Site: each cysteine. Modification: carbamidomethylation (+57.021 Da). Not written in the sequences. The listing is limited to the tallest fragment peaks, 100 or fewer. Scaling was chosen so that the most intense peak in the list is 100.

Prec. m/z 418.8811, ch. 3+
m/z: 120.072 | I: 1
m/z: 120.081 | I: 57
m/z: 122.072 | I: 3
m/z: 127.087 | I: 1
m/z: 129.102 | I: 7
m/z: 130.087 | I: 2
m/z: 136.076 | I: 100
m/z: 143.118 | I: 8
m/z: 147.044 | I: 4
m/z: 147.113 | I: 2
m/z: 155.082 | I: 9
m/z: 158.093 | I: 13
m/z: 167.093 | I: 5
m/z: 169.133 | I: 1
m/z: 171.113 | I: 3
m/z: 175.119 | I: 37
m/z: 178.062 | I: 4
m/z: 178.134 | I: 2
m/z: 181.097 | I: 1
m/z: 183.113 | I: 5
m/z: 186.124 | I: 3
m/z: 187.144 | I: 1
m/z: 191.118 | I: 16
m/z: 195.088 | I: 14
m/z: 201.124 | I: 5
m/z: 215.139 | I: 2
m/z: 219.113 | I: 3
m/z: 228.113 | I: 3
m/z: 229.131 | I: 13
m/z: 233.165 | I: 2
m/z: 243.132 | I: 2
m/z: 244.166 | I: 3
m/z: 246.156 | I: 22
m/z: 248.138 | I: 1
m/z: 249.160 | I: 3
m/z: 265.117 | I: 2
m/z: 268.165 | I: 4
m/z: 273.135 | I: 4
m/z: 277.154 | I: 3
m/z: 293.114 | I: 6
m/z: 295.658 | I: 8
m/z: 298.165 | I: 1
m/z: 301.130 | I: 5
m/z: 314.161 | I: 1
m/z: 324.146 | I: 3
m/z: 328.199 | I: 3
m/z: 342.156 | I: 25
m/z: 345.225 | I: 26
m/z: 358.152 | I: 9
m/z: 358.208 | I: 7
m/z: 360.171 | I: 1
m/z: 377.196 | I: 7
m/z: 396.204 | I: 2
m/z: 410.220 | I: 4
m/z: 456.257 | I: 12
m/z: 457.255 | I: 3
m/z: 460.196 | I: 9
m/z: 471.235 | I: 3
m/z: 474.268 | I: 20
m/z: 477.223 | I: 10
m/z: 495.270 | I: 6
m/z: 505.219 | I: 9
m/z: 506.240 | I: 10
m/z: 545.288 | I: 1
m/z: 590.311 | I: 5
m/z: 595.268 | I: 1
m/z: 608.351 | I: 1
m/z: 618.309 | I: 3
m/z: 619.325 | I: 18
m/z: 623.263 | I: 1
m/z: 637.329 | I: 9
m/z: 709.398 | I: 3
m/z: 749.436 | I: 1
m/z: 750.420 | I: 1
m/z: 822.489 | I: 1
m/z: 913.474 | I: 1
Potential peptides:
1. FGHYLYEVAR, firm
Matched intensity: 74%
Bonds covered: 7 of 9
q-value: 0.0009
Observed mass: 1253.621 Da
Stretches of unproven order: F1-H3
Peak labels:
120.081 imm(F)
136.076 imm(Y)
143.118 VA-28 internal
158.093 y1-17
167.093 GH-28 internal
171.113 VA internal
175.119 y1
195.088 GH internal
229.131 y2-17
246.156 y2
249.160 YL-28 internal
265.117 YE-28 internal
273.135 HY-28 internal
277.154 YL internal
293.114 YE internal
301.130 HY internal
314.161 a3
324.146 b3-18
328.199 y3-17
342.156 b3
345.225 y3
358.152 GHY internal
456.257 y4-18
471.235 GHYL internal
474.268 y4
477.223 a4
505.219 b4
590.311 a5
618.309 b5
619.325 y5-18
637.329 y5
750.420 y6
913.474 y7

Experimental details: Protease for the digest: trypsin. Spectra were recorded on Q Exactive using HCD fragmentation.